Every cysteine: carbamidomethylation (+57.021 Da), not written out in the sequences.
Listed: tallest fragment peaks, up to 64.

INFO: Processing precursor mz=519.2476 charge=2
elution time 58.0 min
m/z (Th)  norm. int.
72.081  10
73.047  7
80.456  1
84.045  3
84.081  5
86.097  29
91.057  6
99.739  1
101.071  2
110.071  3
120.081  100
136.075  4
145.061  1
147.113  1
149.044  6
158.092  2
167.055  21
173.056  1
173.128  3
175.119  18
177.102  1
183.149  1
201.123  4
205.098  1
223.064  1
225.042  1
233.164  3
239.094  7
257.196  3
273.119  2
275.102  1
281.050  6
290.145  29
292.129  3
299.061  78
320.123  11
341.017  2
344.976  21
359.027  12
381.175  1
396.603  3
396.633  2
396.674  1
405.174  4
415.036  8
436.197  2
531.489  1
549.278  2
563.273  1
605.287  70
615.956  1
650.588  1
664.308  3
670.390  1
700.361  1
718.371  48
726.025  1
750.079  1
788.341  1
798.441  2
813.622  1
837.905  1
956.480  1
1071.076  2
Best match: DGFLSLDDR - 99%
PTMs: none
Calculated monoisotopic mass: 1036.4825 Da
Mass error: -1.8 ppm
Intensity explained: 57%
Bond coverage: 6 of 8
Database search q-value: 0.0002
Neutral mass: 1036.481 Da
Order not fixed by the main ion series: D1-G2, S5-L6
Labelled peaks: 86.10 (immonium L/I), 120.08 (immonium F), 145.06 (a2), 158.09 (y1-NH3), 173.06 (b2), 173.13 (LS-CO internal), 175.12 (y1), 177.10 (GF-CO internal), 201.12 (LS internal), 205.10 (GF internal), 273.12 (y2-NH3), 290.15 (y2), 292.13 (a3), 320.12 (b3), 405.17 (y3), 605.29 (y5), 700.36 (y6-H2O), 718.37 (y6)

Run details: Sample from Schistosoma mansoni. Experimental condition: material: esophageal fragment of adult worm; time: adult, 45 days after mouse infection. Enzyme: trypsin. Recorded on Q Exactive HF.